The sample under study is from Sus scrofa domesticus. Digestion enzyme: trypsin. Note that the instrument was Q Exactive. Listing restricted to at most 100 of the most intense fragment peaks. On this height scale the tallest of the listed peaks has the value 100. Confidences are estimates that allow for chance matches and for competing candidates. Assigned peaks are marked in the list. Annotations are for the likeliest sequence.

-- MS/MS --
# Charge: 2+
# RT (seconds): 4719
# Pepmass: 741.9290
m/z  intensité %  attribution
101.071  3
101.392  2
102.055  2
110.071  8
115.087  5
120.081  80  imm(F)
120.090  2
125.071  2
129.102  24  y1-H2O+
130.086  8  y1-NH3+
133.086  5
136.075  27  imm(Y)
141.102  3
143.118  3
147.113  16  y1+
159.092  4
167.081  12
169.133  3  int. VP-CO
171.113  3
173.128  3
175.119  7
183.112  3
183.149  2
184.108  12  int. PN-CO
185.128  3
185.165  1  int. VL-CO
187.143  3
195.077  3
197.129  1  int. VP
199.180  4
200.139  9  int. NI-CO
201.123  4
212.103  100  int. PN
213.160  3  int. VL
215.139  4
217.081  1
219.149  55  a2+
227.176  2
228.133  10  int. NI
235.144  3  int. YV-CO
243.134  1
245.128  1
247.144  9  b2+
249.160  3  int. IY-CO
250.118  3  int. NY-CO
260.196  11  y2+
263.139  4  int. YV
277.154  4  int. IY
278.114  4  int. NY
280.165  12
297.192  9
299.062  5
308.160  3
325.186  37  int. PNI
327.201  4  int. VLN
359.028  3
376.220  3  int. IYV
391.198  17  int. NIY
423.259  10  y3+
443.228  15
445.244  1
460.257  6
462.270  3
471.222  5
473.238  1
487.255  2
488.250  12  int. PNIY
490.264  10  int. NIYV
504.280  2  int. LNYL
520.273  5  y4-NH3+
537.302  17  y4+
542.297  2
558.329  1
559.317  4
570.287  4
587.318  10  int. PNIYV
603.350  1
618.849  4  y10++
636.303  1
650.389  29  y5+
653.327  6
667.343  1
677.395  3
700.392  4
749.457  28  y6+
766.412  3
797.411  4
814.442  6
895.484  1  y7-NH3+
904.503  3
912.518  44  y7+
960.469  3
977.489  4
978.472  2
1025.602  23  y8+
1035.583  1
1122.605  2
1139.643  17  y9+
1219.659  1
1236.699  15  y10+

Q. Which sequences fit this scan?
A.
1. FVPNIYVLNYLK | high, 90%

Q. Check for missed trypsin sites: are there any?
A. None were missed.

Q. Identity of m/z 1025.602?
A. The signal at m/z 1025.602 is annotated y8+: the last 8 residues (IYVLNYLK), charge 1+.